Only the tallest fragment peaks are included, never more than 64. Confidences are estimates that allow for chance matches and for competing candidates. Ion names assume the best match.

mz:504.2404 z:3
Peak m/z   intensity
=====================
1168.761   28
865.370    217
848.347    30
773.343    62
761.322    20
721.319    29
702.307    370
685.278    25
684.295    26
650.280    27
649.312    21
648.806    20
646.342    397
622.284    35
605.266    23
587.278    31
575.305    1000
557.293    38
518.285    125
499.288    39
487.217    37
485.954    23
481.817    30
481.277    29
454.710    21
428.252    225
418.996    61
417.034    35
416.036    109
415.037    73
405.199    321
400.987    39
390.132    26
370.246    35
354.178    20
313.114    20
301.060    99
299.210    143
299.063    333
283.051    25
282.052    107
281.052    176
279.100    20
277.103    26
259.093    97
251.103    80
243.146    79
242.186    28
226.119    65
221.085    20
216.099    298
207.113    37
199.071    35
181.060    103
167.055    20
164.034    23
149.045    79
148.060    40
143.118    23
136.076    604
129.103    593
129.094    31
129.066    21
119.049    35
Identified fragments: 148.060 y1, 277.103 y2, 405.199 y3, 518.285 y4, 575.305 y5, 646.342 y6, 216.099 b2, 587.278 b5, 702.307 b6, 865.370 b7, 259.093 y2-18, 557.293 y5-18, 199.071 b2-17, 313.114 b3-17, 684.295 b6-18, 685.278 b6-17, 848.347 b7-17, 129.066 internal-AG, 242.186 internal-LK, 243.146 internal-NK, 251.103 internal-DY-28, 279.100 internal-DY, 299.210 internal-GLK, 370.246 internal-AGLK, 428.252 internal-GLKE, 487.217 internal-NKED, 136.076 Y immonium
Top hit: SQNKEDYAGLKEE
Confidence: confident
Calculated mass: 1509.6947 Da
Explained intensity: 63%
Bond coverage: 9 of 12
Species: Homo sapiens
Neutral mass: 1509.699 Da
Order not shown by the fragments: S1-Q2, N3-E5

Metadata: The sample analysed here came from Homo sapiens. Ions fragmented via HCD.